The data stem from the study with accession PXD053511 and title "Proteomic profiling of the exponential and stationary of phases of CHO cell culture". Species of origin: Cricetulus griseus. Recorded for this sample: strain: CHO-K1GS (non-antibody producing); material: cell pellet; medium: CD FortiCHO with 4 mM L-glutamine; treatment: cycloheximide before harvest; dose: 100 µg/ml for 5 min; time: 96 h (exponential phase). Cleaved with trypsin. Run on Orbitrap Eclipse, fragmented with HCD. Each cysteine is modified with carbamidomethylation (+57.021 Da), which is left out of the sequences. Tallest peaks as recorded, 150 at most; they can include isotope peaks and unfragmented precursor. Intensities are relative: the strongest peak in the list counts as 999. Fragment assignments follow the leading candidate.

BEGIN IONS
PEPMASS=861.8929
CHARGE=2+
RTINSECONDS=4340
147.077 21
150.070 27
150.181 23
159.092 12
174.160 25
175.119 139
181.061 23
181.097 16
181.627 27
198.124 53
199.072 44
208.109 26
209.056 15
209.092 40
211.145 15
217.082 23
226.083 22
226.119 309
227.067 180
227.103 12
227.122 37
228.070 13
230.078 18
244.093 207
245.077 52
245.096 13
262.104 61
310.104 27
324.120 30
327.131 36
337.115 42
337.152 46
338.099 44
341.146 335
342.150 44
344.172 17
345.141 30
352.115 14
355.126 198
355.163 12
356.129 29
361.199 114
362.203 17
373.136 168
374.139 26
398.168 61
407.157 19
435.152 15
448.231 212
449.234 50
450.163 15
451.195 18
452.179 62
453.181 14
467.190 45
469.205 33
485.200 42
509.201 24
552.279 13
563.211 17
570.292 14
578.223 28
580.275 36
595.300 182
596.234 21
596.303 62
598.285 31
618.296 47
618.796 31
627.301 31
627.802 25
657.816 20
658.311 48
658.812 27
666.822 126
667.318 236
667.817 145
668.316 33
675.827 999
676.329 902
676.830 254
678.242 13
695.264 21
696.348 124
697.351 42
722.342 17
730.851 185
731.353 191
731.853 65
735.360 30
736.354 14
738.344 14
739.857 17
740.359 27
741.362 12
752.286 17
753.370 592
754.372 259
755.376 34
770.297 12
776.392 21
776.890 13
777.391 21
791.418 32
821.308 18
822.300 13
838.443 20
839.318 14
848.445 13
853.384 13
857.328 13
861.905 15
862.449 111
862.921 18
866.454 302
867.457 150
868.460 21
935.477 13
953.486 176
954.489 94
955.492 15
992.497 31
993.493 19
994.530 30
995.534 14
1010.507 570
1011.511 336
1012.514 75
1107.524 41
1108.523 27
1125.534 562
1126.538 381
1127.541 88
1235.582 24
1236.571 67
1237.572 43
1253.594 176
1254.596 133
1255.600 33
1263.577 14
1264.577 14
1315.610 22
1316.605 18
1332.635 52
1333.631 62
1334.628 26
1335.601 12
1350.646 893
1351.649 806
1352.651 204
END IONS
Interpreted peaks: 175.119 [y1 +R], 361.199 [y2 +W], 448.231 [y3 +S], 595.300 [y4 +F], 696.348 [y5 +T], 753.370 [y6 +G], 866.454 [y7 +L], 953.486 [y8 +S], 1010.507 [y9 +G], 1125.534 [y10 +D], 1253.594 [y11 +Q], 627.301 [y11^2], 1350.646 [y12 +P], 675.827 [y12^2], 739.857 [y13^2 +Q], 245.077 [b2 +ED], 373.136 [b3 +Q], 770.297 [b7], 857.328 [b8 +S], 344.172 [y2-NH3], 735.360 [y6-H2O], 848.445 [y7-H2O], 935.477 [y8-H2O], 992.497 [y9-H2O], 1107.524 [y10-H2O], 1235.582 [y11-H2O], 1236.571 [y11-NH3], 618.296 [y11-H2O^2], 1332.635 [y12-H2O], 1333.631 [y12-NH3], 666.822 [y12-H2O^2], 667.318 [y12-NH3^2], 730.851 [y13-H2O^2], 227.067 [b2-H2O], 355.126 [b3-H2O], 452.179 [b4-H2O], 695.264 [b6-H2O], 752.286 [b7-H2O], 839.318 [b8-H2O], 217.082 [a2], 345.141 [a3], 853.384 [parent-NH3^2], 198.124 [int(QP-CO)], 226.119 [int(QP)], 244.093 [int(DQ)], 341.146 [int(DQP)], 398.168 [int(PQDG)], 469.205 [int(DQPQ)], 485.200 [int(PQDGS)], 598.285 [int(PQDGSL)], 159.092 [imm W], 227.122 [int(QP) iso1], 228.070 [b2-H2O iso1], 245.096 [int(DQ) iso1], 342.150 [int(DQP) iso1], 356.129 [b3-H2O iso1], 362.203 [y2 iso1], 374.139 [b3 iso1], 449.234 [y3 iso1], 453.181 [b4-H2O iso1], 596.303 [y4 iso1], 618.796 [y11-H2O^2 iso1], 627.802 [y11^2 iso1], 667.817 [y12-NH3^2 iso1], 668.316 [y12-NH3^2 iso2], 676.329 [y12^2 iso1], 676.830 [y12^2 iso2], 697.351 [y5 iso1], 731.353 [y13-H2O^2 iso1], 731.853 [y13-H2O^2 iso2], 740.359 [y13^2 iso1], 754.372 [y6 iso1], 755.376 [y6 iso2], 867.457 [y7 iso1], 868.460 [y7 iso2], 954.489 [y8 iso1], 955.492 [y8 iso2], 993.493 [y9-H2O iso1], 1011.511 [y9 iso1], 1012.514 [y9 iso2], 1108.523 [y10-H2O iso1], 1126.538 [y10 iso1], 1127.541 [y10 iso2], 1237.572 [y11-NH3 iso1], 1254.596 [y11 iso1], 1255.600 [y11 iso2], 1334.628 [y12-NH3 iso1], 1351.649 [y12 iso1], 1352.651 [y12 iso2]
Interpretation: EDQPQDGSLGTFSWR, very strong, 99%
PTMs: none
Mass error: +3.9 ppm
Order taken from the database: E1-D2